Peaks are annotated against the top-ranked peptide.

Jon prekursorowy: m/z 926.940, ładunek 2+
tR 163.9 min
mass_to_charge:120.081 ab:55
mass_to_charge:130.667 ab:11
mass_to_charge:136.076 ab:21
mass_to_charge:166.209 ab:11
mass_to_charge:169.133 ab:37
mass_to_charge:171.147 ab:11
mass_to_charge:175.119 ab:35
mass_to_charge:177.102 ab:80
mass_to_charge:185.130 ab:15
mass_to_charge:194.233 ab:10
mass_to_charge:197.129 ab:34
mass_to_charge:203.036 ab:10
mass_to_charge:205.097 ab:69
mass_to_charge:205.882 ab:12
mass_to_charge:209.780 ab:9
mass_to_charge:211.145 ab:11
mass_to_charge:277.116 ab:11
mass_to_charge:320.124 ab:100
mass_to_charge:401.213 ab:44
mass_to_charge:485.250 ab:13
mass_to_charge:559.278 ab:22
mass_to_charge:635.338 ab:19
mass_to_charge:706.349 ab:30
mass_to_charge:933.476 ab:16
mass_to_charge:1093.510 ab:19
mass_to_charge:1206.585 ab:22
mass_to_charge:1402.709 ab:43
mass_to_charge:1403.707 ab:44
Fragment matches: {"y(1) +R": 175.119, "y(3) +PE": 401.213, "y(5) +GT": 559.278, "y(6) +F": 706.349, "y(8) +NL": 933.476, "y(9) +C[Carbamidomethyl]": 1093.510, "y(10) +L": 1206.585, "y(12) +PV": 1402.709, "b(2) +GF": 205.097, "b(3) +D": 320.124, "a(2)": 177.102, "internal-PV-CO": 169.133, "internal-PV": 197.129, "imm. F": 120.081, "y(12) isotope": 1403.707}
Likeliest peptide: GFDMPVLC[Carbamidomethyl]NLFGTPER (confidence 99%)
Modifications: carbamidomethylation on C8
Chemical formula: C82H125N21O24S2
Calculated monoisotopic mass: 1851.8648 Da
Share of listed intensity explained: 80%
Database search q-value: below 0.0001
Protein match: 3-octaprenyl-4-hydroxybenzoate carboxy-lyase (ubiD, B4EWD9)
Species: Proteus mirabilis
Precursor neutral mass: 1851.865 Da
Stretches of unproven order: G1-F2, P5-V6, N9-L10, G12-T13, P14-E15

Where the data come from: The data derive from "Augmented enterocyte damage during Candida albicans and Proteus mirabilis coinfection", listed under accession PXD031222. Organisms in this study: Candida albicans and Proteus mirabilis HI4320. The sample: strain: HI4320; medium: KBM cell culture medium; treatment: none (unconditioned medium); time: 5 h. Proteins were digested with trypsin. Acquisition was done on Q Exactive HF.